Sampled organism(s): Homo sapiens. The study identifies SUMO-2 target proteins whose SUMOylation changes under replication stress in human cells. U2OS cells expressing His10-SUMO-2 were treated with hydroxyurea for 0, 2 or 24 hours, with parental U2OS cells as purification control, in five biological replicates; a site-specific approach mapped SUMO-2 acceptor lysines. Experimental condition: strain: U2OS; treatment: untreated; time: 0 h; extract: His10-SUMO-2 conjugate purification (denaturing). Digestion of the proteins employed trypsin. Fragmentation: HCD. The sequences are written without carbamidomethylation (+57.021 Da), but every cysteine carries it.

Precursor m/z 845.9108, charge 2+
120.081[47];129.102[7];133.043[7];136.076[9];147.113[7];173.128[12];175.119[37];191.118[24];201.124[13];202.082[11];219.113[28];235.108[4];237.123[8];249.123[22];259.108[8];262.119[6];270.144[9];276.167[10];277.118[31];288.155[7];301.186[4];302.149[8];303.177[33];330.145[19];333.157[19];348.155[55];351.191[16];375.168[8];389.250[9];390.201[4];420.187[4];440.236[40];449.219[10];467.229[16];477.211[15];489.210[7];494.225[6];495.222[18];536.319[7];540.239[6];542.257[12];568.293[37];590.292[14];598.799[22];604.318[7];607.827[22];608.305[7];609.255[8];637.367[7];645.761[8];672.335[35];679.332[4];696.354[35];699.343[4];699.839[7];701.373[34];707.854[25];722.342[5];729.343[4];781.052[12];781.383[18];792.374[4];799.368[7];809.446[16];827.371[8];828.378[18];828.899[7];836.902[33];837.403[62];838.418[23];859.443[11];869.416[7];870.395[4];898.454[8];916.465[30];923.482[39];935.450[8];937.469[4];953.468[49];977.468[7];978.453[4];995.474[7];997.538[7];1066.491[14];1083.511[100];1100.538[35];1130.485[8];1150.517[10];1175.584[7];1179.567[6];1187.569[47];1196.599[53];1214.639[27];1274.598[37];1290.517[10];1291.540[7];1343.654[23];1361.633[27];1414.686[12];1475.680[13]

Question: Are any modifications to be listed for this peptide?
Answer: Negative.

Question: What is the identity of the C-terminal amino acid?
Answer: R = arginine.

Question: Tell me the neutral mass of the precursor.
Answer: Taking the proton mass 1.00728 off the m/z and then multiplying by 2 gives 1689.807 Da.

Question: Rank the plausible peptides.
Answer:
1) EFAFLCNLQQHQR (almost certain)

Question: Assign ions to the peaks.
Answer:
175.119 y1
303.177 y2
440.236 y3
568.293 y4
696.354 y5
809.446 y6
923.482 y7
1083.511 y8
542.257 y8++
1196.599 y9
598.799 y9++
1343.654 y10
672.335 y10++
1414.686 y11
707.854 y11++
781.383 y12++
277.118 b2
348.155 b3
495.222 b4
608.305 b5
995.474 b8
679.332 y5-NH3
1066.491 y8-NH3
1179.567 y9-NH3
699.343 y11-NH3++
259.108 b2-H2O
330.145 b3-H2O
477.211 b4-H2O
590.292 b5-H2O
977.468 b8-H2O
978.453 b8-NH3
249.123 a2
467.229 a4
836.902 parent-H2O++
837.403 parent-NH3++
191.118 int. FA-CO
219.113 int. FA
120.081 immonium F
133.043 immonium C(cam)